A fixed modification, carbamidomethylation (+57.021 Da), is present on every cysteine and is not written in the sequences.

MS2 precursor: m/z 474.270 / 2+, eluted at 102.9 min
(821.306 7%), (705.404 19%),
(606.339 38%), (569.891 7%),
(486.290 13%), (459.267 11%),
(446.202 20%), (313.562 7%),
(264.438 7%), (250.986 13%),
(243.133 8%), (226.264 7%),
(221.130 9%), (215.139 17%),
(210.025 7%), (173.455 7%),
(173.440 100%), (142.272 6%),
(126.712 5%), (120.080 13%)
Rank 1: ELVFNLGR (0.90)
Mods: none | Formula: C43H70N12O12 | Calculated mass: 946.5236 Da | Intensity explained: 33% | Cleavages seen: 3 of 7 | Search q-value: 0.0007 | Source protein: Coiled-coil domain-containing protein 146 (Ccdc146, E9Q9F7) | Neutral mass: 946.525 Da | Order not shown by the fragments: E1-L2, N5-R8
Peak annotations: 120.080: immonium F, 215.139: a2, 243.133: b2, 459.267: y4, 606.339: y5, 705.404: y6

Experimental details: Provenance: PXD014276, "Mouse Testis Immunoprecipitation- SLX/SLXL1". Sampled organism(s): Mus musculus. Sample conditions: material: testis lysate; treatment: SLX/SLXL1 antibody immunoprecipitation. Peptides were generated by digestion with trypsin. Note that fragmentation was by HCD.